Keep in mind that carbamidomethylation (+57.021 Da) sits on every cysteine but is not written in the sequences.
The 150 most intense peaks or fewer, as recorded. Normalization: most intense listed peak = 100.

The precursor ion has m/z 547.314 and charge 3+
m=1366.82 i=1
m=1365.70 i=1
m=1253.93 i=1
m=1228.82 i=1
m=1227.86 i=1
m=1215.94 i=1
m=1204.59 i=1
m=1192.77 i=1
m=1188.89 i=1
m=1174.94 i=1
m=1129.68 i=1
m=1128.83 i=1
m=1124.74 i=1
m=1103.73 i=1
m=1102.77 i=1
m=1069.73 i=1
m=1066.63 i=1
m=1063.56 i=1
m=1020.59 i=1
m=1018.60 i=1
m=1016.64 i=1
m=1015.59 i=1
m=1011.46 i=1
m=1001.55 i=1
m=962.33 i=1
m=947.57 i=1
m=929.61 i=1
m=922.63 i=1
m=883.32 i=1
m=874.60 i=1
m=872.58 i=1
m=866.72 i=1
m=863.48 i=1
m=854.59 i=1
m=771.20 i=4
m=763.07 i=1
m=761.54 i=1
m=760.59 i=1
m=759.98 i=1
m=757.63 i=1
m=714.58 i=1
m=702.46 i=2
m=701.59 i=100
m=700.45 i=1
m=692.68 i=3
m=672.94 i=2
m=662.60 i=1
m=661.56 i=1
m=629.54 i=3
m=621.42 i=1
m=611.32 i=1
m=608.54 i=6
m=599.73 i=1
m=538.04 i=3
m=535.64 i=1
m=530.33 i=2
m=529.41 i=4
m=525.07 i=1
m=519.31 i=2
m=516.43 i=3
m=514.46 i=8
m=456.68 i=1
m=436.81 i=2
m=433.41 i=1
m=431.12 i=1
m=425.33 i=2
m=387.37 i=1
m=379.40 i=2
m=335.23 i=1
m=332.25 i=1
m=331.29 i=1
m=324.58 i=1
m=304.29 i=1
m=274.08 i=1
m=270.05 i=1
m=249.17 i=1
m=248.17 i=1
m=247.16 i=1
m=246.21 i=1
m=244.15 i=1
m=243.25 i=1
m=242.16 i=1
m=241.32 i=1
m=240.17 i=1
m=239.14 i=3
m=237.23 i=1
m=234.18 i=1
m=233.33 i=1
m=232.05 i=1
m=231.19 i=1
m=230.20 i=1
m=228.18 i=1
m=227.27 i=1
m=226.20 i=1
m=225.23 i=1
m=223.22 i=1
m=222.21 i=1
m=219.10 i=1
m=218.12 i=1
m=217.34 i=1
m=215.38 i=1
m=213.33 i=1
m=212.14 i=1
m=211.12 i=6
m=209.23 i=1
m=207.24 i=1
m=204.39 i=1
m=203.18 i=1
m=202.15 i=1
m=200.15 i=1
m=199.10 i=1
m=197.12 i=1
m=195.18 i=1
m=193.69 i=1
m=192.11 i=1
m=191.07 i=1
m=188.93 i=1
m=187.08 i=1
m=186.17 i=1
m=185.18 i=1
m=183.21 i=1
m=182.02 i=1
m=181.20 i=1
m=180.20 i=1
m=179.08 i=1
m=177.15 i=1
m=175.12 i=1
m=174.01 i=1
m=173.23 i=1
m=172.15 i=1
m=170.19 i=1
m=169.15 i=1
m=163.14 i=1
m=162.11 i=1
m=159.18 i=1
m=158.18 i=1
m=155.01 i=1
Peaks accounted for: a2 = 211.12 | b2 = 239.14 | y7++ = 436.81 | y4 = 516.43 | y10++ = 608.54 | y5 = 629.54 | y12-H2O++ = 692.68 | y12++ = 701.59
Hits:
1. [Delta:H(2)C(2)]-VLGEITEDKLEIVR - 0.85
Modified residues: an acetaldehyde adduct on the N-terminus | Monoisotopic mass: 1638.9192 Da | Share of listed intensity explained: 66% | Backbone bonds with an ion: 5 of 13 | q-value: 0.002 | Protein: GMP synthase [glutamine-hydrolyzing] (guaA, A6QE71) | Position in protein: 400-413 | Taxon: Staphylococcus aureus | Order not fixed by the main ion series: V1-L2, G3-E4, I5-E7, D8-K9, E11-R14

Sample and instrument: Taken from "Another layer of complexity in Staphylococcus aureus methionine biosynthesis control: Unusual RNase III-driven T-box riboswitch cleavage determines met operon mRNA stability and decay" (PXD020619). organism=Staphylococcus aureus subsp. aureus str. Newman. Glass-bead lysis, TCEP reduction, iodoacetamide alkylation, tryptic in-solution digest, C18 ZipTip desalting; nanoLC (20 cm C18, 180 min acetonitrile gradient) on Orbitrap Elite/Velos Pro, full scan at 60,000 resolution, top-20 CID MS/MS in ion trap. Experimental condition: strain: Newman; material: cells; medium: chemically defined medium without methionine; treatment: methionine addition after methionine deprivation; dose: 10 mM methionine. The proteins were cleaved with trypsin. Fragments were measured at unit resolution, so match them within 0.5 m/z.